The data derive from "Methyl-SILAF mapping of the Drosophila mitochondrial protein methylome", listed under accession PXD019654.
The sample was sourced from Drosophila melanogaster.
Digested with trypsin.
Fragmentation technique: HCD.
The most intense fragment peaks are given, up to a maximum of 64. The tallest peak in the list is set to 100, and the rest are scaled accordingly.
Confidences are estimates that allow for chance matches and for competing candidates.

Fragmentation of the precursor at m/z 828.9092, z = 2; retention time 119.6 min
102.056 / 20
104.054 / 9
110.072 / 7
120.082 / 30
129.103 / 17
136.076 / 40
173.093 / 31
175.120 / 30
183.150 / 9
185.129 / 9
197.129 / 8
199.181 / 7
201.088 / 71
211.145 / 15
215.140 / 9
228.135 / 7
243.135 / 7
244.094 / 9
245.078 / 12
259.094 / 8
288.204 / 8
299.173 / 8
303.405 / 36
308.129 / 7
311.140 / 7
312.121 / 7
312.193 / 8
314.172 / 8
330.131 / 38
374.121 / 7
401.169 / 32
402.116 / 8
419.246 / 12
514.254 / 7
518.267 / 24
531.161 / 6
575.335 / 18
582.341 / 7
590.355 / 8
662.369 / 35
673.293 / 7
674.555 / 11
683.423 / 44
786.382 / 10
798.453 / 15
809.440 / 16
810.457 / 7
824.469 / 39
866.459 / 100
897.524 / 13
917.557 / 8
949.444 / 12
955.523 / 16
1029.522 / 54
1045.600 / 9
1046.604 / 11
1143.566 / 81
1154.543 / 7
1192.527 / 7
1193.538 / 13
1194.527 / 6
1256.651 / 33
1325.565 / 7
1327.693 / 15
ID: AEEALNYGFSGVMLR (0.99)
Explained intensity: 61%; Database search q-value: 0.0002; Protein match: Complex I-49kD (ND-49, Q9V4E0); Residues: 285-299; Neutral mass: 1655.804 Da; Cleavage: one end was not made by the enzyme
Peak identities: {"866.459": "y8", "1143.566": "y10", "201.088": "b2", "1029.522": "y9", "136.076": "imm Y", "330.131": "b3", "662.369": "y6", "1256.651": "y11", "401.169": "b4", "173.093": "a2", "175.120": "y1", "120.082": "imm F", "102.056": "imm E", "575.335": "y5", "809.440": "y7", "1327.693": "y12", "419.246": "y3", "185.129": "internal AL", "104.054": "imm M", "299.173": "internal ALN", "288.204": "y2", "259.094": "internal EE", "314.172": "internal EAL", "514.254": "b5", "312.121": "b3-H2O", "228.135": "internal LN"}